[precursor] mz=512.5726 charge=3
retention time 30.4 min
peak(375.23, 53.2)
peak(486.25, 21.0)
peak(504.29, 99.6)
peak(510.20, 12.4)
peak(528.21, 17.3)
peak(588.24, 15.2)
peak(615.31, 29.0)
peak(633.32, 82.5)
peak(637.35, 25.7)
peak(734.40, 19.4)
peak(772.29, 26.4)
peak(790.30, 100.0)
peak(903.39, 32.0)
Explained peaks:
375.23,y3 +ISR
504.29,y4 +E
633.32,y5 +E
588.24,b5
790.30,b7 +SD
903.39,b8 +L
615.31,y5-H2O
772.29,b7-H2O
Top hit: FDSHTSDLEEISR
Probability: 0.90
Mods: none | Molecular formula: C64H98N18O26 | Precursor mass error: +3.9 ppm | Intensity explained: 82% | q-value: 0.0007 | Measured neutral mass: 1534.696 Da

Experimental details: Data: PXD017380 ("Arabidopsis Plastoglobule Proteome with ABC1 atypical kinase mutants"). Source species: Arabidopsis thaliana. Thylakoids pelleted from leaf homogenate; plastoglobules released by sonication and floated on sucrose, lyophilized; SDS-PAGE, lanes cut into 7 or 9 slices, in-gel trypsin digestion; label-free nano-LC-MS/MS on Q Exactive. Recorded for this sample: strain: Col-0; time: 2.5 weeks growth; medium: soil, 16 hour photoperiod. Digestion of the proteins employed trypsin. Recorded on Q Exactive.